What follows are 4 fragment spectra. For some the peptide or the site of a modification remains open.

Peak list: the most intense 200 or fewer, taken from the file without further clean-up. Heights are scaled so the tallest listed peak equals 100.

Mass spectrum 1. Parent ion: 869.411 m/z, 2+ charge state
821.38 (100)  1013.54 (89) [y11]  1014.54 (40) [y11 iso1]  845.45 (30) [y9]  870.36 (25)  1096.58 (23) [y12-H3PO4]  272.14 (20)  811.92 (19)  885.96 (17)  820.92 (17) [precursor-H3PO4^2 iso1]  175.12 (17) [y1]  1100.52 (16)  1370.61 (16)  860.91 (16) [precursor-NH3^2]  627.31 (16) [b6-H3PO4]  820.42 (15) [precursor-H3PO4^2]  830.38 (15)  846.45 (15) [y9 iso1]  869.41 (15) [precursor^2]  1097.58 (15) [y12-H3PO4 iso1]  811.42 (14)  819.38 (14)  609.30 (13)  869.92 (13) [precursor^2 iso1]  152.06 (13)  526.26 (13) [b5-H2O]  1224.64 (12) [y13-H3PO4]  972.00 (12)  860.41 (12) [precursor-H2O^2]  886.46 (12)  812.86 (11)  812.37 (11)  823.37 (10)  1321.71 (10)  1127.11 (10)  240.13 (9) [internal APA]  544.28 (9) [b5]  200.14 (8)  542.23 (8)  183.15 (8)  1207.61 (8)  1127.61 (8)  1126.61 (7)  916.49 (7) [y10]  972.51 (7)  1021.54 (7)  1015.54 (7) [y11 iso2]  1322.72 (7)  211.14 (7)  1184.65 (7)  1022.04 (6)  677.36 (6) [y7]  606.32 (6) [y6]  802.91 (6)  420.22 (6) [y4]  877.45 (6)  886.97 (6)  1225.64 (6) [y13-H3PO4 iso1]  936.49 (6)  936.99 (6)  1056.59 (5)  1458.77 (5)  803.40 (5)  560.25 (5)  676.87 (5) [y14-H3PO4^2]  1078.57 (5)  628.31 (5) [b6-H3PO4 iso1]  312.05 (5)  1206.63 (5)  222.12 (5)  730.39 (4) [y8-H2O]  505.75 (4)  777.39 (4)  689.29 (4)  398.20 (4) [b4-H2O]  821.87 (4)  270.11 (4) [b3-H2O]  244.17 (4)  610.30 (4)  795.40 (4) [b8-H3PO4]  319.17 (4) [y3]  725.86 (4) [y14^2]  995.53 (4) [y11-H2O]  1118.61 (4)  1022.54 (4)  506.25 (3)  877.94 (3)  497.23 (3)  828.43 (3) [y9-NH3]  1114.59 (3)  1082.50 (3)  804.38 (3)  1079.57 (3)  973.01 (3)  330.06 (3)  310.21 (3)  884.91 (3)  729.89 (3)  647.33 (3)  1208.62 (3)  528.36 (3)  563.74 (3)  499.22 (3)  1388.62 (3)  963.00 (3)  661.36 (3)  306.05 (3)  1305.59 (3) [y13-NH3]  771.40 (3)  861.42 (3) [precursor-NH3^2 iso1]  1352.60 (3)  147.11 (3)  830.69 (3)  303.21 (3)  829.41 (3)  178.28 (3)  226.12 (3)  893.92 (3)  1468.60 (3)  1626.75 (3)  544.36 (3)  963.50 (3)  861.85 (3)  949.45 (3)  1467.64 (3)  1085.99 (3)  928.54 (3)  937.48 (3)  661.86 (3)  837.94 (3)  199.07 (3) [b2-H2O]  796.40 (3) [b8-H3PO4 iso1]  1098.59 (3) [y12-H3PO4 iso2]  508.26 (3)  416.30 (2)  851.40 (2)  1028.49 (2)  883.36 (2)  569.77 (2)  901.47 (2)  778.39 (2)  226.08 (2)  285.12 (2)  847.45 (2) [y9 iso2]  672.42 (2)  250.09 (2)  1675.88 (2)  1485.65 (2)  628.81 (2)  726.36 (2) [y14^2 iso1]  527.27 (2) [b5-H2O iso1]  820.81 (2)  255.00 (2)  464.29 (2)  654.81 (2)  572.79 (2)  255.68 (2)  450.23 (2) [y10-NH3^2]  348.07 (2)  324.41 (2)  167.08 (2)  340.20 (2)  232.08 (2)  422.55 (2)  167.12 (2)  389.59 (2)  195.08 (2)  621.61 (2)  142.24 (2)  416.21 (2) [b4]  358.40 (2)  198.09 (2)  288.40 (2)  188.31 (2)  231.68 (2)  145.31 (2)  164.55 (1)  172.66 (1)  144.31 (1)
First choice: ESAKQT[Phospho]PAPAASVTGSR (confidence 0.99)

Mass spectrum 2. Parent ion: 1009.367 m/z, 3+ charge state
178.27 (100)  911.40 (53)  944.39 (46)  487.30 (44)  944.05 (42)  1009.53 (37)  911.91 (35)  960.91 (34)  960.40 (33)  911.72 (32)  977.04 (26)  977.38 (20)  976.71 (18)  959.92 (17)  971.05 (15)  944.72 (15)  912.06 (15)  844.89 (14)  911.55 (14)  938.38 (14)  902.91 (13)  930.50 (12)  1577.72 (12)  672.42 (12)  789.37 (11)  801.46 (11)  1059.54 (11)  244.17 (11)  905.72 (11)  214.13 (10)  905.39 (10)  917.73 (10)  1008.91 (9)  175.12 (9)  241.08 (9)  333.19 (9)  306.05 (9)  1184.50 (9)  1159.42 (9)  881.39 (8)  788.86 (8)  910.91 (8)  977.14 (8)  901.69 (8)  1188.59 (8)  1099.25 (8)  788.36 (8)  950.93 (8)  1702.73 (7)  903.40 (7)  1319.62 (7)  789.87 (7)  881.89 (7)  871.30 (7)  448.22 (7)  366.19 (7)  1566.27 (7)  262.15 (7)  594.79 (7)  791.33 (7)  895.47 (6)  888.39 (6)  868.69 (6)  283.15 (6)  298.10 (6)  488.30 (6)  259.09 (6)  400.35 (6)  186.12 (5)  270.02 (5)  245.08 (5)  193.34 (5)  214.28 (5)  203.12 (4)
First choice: no peptide assigned

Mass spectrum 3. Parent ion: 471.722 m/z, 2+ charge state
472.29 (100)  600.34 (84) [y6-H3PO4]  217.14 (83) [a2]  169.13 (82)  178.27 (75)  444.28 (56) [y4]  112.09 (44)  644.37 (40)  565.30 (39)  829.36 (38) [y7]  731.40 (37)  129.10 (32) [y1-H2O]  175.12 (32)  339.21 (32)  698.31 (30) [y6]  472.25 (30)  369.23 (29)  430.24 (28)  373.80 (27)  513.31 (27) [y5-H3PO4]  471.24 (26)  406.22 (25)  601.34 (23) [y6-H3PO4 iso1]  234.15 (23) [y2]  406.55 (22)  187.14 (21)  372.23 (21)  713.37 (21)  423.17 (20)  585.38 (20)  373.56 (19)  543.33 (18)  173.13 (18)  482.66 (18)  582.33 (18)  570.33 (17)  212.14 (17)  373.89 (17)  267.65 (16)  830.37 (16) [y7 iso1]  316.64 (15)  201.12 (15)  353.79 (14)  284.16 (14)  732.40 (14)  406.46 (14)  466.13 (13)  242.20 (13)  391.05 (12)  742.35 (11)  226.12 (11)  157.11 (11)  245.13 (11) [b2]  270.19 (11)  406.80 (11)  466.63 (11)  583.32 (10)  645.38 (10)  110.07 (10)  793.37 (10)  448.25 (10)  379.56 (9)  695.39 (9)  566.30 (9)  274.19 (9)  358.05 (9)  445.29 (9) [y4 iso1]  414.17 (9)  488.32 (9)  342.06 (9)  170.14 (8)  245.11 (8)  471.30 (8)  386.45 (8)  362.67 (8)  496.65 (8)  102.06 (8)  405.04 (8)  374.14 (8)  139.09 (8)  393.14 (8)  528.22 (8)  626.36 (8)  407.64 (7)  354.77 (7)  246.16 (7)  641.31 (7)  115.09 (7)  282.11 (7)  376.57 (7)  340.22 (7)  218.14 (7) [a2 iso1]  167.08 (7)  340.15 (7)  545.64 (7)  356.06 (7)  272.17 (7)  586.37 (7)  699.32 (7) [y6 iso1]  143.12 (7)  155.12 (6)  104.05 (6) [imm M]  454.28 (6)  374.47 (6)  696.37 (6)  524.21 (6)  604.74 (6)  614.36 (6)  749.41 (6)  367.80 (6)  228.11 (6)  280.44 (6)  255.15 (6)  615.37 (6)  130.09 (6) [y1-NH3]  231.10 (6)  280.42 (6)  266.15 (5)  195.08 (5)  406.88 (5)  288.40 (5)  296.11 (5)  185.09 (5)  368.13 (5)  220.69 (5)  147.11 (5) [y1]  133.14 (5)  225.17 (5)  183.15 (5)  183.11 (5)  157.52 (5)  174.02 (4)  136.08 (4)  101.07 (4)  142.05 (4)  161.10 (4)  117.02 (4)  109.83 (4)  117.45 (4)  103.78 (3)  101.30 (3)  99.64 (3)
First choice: IMSS[Phospho]PLSK (confidence 0.95)

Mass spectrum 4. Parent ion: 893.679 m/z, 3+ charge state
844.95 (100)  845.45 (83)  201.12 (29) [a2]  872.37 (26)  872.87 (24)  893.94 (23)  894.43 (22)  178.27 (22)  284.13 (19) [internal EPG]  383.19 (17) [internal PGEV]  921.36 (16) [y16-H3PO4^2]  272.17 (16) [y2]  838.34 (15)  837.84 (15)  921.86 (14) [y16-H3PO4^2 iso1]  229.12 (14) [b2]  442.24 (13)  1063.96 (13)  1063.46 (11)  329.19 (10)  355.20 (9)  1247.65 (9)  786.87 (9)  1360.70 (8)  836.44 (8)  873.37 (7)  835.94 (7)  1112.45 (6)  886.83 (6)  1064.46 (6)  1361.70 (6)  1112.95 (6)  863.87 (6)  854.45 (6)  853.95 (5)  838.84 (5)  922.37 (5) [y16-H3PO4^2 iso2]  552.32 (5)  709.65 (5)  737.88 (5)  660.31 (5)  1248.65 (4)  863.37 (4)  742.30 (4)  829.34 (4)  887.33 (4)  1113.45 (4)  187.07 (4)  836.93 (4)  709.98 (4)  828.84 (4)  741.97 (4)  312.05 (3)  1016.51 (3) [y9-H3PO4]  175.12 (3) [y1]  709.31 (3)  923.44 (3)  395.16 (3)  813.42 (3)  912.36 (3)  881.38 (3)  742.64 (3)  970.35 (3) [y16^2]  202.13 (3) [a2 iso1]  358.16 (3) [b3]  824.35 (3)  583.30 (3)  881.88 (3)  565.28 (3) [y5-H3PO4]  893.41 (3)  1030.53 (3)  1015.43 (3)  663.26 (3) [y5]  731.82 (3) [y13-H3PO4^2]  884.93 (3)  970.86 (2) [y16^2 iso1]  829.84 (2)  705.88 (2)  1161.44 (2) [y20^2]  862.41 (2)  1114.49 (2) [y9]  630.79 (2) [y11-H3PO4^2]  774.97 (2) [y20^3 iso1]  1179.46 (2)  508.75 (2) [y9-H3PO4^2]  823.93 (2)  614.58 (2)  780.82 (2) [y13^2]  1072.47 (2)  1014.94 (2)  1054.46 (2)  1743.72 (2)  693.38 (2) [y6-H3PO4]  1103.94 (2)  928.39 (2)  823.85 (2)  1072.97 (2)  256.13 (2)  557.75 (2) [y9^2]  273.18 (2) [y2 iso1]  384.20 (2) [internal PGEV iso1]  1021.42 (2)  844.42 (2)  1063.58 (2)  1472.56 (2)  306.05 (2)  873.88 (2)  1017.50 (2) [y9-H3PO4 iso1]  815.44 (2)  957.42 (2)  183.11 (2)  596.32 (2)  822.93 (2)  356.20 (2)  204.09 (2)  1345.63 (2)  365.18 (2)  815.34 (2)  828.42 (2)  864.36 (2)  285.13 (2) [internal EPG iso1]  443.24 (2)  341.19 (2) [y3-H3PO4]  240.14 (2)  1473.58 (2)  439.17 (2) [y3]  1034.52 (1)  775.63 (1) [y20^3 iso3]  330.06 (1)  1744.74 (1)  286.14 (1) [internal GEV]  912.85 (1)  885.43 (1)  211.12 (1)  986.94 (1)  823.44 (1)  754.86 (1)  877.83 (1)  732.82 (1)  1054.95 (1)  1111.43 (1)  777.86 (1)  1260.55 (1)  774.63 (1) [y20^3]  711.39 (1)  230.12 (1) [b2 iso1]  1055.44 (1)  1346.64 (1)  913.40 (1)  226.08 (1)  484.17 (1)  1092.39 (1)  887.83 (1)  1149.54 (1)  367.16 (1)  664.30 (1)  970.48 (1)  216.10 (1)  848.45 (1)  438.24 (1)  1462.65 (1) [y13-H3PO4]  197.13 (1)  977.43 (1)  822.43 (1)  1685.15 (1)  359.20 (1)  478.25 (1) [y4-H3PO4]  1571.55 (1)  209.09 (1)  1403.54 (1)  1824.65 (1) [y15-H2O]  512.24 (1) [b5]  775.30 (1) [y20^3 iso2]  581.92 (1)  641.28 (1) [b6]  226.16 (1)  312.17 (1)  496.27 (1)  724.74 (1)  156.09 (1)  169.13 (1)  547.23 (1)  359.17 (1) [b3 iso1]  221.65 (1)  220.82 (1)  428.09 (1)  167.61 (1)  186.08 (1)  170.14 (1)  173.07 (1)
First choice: DLEPGEVPS[Phospho]DSDEDGEHKSHS[Phospho]PR (confidence 0.95)

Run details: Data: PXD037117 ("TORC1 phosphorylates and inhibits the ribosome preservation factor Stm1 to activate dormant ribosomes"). Organisms in this study: Saccharomyces cerevisiae and Homo sapiens. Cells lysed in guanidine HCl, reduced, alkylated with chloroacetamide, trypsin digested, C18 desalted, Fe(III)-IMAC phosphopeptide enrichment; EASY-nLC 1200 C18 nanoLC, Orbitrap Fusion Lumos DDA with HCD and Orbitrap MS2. Instrument of acquisition: Orbitrap Fusion Lumos.